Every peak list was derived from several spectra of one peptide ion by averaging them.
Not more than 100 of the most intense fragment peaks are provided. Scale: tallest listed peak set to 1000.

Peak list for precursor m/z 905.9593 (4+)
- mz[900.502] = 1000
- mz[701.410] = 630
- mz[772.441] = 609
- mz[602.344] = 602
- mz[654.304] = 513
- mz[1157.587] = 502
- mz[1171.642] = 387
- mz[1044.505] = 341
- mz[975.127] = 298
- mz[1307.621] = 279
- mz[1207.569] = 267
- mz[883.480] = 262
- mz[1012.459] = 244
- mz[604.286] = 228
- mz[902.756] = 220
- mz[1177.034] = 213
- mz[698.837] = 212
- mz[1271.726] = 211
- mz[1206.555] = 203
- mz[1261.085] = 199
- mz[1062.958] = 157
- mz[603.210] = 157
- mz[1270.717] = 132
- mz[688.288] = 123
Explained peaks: 602.34 [y6] | 701.41 [y7 +V] | 772.44 [y8 +A] | 900.50 [y9 +Q] | 1171.64 [y12 +ASI] | 1270.72 [y13 +V] | 1157.59 [y22^2] | 1206.56 [b10] | 1307.62 [b11 +T] | 654.30 [b11^2] | 1261.09 [b22^2] | 883.48 [y9-NH3] | 1207.57 [b10 iso1]
Peptide call: LIVSSHNYEYTPSC[Carbamidomethyl]EEITNLVASIQAVGADIVK - strong, 90%
Mods: carbamidomethylation on C14
Calculated monoisotopic mass: 3619.8080 Da
Matched intensity: 70%
Order taken from the database: L1-Y10, P12-L20, S23-I24, G28-K33

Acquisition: The sample was obtained from Zea mays. Fragmentation type: CID.